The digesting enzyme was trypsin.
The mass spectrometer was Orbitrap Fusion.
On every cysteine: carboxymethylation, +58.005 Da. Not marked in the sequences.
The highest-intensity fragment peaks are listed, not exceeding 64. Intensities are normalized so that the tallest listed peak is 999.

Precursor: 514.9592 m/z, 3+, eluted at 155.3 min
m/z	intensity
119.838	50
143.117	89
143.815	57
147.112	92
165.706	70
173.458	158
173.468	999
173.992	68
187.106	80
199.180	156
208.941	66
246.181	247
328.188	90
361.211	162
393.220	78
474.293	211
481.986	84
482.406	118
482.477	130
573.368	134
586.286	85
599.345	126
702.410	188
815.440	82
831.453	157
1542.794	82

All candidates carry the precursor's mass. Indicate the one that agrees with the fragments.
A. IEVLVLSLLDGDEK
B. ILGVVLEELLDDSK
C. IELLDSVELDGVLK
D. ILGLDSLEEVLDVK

The answer is ILGLDSLEEVLDVK, option D. Ion matches (b and y): 1 for A, 1 for B, 1 for C and 8 for D.

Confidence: 99%
Ions assigned: y1 (147.112), y2 (246.181), y3 (361.211), y4 (474.293), y5 (573.368), y6 (702.410), y7 (831.453), b6 (599.345), a2 (199.180), int VLD (328.188)